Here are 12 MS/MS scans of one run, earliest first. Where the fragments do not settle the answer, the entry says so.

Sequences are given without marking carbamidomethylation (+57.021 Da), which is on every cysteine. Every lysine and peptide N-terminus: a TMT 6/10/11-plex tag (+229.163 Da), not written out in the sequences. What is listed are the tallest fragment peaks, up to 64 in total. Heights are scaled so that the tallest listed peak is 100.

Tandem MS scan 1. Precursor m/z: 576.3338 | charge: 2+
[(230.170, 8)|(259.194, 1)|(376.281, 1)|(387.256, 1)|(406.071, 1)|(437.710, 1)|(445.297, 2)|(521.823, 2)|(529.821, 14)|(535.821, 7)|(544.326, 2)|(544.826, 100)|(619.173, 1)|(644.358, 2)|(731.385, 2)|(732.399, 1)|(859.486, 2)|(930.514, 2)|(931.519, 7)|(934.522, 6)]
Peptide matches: none found

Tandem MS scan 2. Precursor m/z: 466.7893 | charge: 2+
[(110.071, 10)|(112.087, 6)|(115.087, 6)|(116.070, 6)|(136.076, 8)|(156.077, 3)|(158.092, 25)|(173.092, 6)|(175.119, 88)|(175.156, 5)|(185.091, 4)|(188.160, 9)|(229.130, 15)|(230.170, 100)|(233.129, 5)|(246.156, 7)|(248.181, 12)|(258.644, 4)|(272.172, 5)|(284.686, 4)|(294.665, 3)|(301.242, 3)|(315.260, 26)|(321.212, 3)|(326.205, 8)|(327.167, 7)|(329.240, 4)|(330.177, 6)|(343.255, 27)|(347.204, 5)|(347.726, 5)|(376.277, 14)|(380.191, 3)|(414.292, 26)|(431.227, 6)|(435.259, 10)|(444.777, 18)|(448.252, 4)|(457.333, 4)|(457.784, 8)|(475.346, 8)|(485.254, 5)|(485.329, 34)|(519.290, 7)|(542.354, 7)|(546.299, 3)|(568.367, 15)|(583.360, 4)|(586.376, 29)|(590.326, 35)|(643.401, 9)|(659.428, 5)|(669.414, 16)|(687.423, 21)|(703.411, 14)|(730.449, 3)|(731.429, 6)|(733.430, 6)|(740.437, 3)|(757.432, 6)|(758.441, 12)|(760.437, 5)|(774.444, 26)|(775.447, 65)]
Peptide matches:
- IAATTAR | 90%
Calculated monoisotopic mass: 931.5654 Da; Bonds covered: 6 of 6; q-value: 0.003
Fragment annotation:
230.170 → intact tag
175.119 → y1
590.326 → y6
485.329 → b3
586.376 → b4
343.255 → b1
315.260 → a1
414.292 → b2
158.092 → y1-17
687.423 → b5
669.414 → b5-18
229.130 → y2-17
568.367 → b4-18
457.784 → precursor-18^2
519.290 → y5
246.156 → y2
112.087 → imm(R-17)
173.092 → internal-AT
330.177 → y3-17
431.227 → y4-17
659.428 → a5
347.204 → y3
448.252 → y4
457.333 → a3

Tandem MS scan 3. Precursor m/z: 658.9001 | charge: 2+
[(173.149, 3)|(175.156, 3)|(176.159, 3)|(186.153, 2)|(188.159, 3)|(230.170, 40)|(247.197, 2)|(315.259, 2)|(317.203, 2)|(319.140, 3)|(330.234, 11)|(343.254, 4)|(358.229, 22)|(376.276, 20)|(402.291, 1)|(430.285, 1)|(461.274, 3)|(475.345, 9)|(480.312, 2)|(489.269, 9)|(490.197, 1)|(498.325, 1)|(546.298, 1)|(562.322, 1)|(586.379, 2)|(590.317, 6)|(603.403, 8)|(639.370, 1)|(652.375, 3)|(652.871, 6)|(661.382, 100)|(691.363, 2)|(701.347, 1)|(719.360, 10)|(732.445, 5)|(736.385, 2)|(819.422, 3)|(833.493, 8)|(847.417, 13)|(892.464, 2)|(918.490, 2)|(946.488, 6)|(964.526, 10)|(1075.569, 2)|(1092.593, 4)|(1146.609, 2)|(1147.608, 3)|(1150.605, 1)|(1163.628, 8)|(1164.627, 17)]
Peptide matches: no peptide assigned

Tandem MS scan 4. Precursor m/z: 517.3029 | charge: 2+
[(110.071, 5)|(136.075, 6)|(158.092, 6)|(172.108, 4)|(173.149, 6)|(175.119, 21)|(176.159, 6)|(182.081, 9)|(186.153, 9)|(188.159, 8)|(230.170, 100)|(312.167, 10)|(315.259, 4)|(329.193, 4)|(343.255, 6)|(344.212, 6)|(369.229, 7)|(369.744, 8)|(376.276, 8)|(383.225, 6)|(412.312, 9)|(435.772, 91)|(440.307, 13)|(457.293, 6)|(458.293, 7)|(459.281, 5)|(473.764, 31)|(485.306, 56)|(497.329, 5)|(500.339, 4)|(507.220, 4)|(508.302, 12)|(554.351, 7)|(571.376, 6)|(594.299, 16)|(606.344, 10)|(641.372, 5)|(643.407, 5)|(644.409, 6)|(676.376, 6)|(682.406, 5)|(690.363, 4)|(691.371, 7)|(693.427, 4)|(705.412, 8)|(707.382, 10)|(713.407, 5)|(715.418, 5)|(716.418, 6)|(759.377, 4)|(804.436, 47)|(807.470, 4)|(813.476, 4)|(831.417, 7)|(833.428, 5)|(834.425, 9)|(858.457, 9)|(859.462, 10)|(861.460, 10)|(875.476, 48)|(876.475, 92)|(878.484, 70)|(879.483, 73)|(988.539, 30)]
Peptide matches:
- QTFVPGR | 65%
Fragment annotation:
230.170 → intact tag
175.119 → y1
508.302 → precursor-18^2
312.167 → y3-17
606.344 → b3
705.412 → b4
158.092 → y1-17
676.376 → y6
329.193 → y3

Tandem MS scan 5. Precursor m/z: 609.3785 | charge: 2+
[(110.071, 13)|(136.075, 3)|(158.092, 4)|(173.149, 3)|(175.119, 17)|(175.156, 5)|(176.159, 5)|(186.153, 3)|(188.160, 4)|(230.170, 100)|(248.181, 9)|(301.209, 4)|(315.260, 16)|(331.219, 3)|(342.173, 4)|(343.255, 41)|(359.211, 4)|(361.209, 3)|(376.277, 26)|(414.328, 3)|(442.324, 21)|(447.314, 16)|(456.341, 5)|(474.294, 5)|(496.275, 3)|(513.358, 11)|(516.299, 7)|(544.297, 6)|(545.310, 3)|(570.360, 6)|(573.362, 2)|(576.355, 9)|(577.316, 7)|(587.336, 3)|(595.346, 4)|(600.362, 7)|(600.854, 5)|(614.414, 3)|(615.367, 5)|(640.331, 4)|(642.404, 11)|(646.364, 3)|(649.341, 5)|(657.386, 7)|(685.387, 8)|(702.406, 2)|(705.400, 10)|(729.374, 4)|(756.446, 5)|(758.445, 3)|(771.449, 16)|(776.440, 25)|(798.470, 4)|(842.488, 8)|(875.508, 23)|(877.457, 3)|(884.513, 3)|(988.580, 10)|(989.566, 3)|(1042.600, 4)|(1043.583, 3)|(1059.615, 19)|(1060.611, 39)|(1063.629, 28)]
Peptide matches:
- LVAEEAK | 85%
Calculated monoisotopic mass: 1216.7433 Da; Bonds covered: 6 of 6; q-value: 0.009
Fragment annotation:
230.170 → intact tag
343.255 → b1
376.277 → y1
776.440 → y5
875.508 → y6
442.324 → b2
447.314 → y2
315.260 → a1
771.449 → b5
513.358 → b3
642.404 → b4
705.400 → y4
576.355 → y3
842.488 → b6
614.414 → a4
414.328 → a2

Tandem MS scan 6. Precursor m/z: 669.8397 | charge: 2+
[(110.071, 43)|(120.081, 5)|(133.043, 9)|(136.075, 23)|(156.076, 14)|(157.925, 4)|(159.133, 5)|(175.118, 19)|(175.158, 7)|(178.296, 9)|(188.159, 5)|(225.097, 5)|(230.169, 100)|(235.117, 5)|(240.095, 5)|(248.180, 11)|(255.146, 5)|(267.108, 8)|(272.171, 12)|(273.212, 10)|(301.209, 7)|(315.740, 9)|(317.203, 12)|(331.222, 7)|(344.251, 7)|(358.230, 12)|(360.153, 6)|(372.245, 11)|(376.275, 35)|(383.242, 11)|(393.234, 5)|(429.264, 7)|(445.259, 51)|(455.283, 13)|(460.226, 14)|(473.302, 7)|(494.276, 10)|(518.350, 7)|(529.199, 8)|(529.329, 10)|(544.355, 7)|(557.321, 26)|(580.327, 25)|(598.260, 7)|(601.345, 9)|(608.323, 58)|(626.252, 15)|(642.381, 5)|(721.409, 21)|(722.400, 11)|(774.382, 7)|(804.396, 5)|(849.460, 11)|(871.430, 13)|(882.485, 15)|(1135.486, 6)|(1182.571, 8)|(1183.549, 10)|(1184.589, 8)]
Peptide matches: unassigned

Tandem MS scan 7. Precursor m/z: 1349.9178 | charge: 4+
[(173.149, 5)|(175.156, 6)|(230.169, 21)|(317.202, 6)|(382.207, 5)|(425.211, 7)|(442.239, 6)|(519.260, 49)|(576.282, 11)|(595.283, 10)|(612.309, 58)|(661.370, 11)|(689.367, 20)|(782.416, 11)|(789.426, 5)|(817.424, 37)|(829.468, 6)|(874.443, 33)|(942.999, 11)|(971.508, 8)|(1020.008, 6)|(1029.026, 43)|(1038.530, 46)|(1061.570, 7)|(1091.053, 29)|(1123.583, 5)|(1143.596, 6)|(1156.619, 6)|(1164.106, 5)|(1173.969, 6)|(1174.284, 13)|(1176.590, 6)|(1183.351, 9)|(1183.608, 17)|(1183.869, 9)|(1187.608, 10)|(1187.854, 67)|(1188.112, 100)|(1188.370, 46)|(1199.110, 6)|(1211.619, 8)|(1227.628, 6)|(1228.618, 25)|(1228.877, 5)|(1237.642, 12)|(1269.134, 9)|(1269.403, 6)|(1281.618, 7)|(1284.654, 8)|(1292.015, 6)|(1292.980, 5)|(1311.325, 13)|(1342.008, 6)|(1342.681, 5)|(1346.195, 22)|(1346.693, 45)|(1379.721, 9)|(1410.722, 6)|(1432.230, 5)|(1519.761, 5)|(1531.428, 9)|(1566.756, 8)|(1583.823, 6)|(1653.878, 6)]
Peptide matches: not identified

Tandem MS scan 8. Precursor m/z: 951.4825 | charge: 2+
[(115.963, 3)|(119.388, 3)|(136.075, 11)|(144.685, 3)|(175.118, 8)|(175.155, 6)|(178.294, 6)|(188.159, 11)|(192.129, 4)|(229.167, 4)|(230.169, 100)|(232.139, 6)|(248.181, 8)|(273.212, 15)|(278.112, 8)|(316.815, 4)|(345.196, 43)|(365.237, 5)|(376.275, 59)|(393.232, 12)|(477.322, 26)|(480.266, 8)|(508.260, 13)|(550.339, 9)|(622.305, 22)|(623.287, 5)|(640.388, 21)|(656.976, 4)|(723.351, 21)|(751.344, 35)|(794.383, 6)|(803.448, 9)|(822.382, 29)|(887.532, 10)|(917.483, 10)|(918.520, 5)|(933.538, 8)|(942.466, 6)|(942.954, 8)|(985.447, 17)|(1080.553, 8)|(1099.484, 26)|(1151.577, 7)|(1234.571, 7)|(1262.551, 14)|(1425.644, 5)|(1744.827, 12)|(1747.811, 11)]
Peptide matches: unidentified
A peptide near this m/z would explain some peaks: DYNEAYNYYTK (2+, m/z 951.47): y1 376.275, y2 477.322, b2 508.260, b3 622.305, y3 640.388, b4 751.344, y4 803.448, b5 822.382, b6 985.447, y6 1080.553, b7 1099.484, b8 1262.551

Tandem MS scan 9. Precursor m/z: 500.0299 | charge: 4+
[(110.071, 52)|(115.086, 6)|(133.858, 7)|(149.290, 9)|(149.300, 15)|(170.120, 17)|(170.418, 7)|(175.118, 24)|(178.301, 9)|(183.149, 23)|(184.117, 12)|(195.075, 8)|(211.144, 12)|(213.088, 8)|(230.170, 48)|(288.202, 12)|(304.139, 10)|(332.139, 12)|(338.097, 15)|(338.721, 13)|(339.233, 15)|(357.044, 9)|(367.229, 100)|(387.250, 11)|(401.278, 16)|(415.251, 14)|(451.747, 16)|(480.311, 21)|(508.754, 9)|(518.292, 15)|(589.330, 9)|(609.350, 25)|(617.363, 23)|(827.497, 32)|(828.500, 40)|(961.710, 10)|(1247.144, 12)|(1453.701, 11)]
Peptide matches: unassigned

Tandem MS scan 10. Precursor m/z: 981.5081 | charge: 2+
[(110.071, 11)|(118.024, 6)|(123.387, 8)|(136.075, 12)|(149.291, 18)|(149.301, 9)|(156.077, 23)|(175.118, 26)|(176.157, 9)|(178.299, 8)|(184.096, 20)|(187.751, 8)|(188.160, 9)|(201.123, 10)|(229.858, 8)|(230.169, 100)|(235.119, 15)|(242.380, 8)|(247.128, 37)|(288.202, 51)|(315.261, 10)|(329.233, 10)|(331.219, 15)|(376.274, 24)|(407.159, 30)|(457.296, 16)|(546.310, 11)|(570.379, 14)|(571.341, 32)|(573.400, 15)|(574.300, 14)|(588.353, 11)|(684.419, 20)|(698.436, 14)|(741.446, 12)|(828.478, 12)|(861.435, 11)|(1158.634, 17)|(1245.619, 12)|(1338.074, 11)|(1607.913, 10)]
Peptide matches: no peptide assigned

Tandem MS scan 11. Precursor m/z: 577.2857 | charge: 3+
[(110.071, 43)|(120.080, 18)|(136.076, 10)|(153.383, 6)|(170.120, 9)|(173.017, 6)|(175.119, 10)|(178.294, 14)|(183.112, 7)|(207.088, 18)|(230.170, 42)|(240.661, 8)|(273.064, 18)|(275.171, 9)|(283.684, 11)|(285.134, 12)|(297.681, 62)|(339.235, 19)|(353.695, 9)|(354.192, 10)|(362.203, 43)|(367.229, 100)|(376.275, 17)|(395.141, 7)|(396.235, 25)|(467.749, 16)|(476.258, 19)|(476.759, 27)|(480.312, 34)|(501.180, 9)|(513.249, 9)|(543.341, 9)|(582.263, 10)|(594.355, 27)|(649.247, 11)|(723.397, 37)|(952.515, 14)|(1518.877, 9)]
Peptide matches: none found

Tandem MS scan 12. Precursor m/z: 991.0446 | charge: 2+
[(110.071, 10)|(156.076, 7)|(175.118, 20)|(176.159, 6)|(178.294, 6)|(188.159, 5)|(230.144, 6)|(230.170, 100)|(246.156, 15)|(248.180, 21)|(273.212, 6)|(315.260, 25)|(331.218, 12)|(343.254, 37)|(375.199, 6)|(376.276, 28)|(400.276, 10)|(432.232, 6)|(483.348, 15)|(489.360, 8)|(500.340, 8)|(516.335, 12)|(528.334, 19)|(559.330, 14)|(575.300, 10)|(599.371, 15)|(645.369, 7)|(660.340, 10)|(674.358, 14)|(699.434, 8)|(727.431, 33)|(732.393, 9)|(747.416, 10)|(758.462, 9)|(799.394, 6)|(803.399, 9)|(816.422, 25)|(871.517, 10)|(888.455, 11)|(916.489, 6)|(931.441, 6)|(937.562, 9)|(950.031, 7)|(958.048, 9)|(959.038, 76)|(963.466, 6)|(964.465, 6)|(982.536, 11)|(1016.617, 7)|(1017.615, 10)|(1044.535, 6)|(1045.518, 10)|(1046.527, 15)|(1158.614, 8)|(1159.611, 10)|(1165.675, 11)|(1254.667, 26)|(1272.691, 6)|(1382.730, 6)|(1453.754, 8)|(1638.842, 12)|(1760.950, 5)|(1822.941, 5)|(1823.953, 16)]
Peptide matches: not identified

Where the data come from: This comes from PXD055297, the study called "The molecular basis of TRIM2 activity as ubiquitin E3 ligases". Organisms in this study: Homo sapiens and Mus musculus. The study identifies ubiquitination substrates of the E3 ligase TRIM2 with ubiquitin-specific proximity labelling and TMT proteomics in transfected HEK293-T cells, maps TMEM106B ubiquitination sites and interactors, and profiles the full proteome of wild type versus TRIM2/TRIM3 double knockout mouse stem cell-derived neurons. Experimental condition: method: TMT isobaric labelling, high pH reversed-phase fractionation, nanoLC-MS/MS DDA; fraction: fraction 10. Digestion protease: trypsin. Fragmentation: HCD.